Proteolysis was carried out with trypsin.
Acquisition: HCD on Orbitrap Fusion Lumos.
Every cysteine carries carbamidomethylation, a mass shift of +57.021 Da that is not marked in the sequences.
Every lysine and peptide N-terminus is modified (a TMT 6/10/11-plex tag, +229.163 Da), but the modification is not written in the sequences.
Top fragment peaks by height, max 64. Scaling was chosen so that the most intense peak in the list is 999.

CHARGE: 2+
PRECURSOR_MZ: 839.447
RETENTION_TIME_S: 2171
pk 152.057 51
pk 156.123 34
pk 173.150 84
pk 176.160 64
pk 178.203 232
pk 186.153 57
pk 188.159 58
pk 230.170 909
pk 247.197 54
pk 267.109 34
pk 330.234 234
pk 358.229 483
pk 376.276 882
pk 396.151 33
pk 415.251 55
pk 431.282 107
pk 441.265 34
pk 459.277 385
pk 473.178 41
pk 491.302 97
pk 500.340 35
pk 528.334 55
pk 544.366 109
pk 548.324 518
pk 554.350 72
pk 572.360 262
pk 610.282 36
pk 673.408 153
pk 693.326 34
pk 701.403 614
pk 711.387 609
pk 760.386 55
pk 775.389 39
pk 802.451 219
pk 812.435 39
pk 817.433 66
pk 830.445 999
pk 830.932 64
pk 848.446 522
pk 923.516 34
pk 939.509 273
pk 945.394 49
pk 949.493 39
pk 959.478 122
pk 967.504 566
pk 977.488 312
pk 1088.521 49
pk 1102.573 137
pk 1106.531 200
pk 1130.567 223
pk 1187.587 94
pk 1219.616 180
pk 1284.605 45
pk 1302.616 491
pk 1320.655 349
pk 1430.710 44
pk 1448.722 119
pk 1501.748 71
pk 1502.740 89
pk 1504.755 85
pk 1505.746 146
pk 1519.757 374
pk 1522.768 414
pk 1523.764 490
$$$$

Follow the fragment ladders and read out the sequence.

The precursor sits at m/z 839.447 with charge 2+, so the neutral mass is 1676.879 Da.

y ions: C-terminus first, starting mass water plus a proton (19.018):
y1 376.276: +357.258 = K(+229.16)
y2 491.302: +115.026 = D
y3 548.324: +57.022 = G
y4 711.387: +163.063 = Y
y5 848.446: +137.059 = H
y6 977.488: +129.042 = E
y7 1106.531: +129.043 = E
y8 1219.616: +113.085 = L/I
y9 1320.655: +101.039 = T
Whole peptide (MH+) minus the last y ion: 357.23 = Q with the terminal +229.16

In the b series, reading runs from the N-terminus and begins at a proton (1.007):
b1 358.229: +357.222 = Q with the terminal +229.16
b2 459.277: +101.048 = T
b3 572.360: +113.083 = L/I
b4 701.403: +129.043 = E
b5 830.445: +129.042 = E
b6 967.504: +137.059 = H
b7 1130.567: +163.063 = Y
b8 1187.587: +57.020 = G
b9 1302.616: +115.029 = D
From the end of the b ladder to the whole peptide (MH+, less water): 357.26 = K(+229.16)

Peptide matched to the spectrum: QTLEEHYGDK, computed mass 1676.878 Da. Caveat: nothing in these steps tells L from I.

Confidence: 99%
What each peak is:
- 376.276: y1
- 491.302: y2
- 548.324: y3
- 711.387: y4
- 848.446: y5
- 977.488: y6
- 1106.531: y7
- 1219.616: y8
- 1320.655: y9
- 358.229: b1
- 459.277: b2
- 572.360: b3
- 701.403: b4
- 830.445: b5
- 967.504: b6
- 1130.567: b7
- 1187.587: b8
- 1302.616: b9
- 959.478: y6-H2O
- 1088.521: y7-H2O
- 441.265: b2-H2O
- 554.350: b3-H2O
- 812.435: b5-H2O
- 949.493: b6-H2O
- 1284.605: b9-H2O
- 330.234: a1
- 431.282: a2
- 544.366: a3
- 673.408: a4
- 802.451: a5
- 939.509: a6
- 1102.573: a7
- 830.932: precursor-NH3++
- 267.109: int(EH)
- 396.151: int(EEH)
- 473.178: int(HYGD)
- 230.170: cleaved tag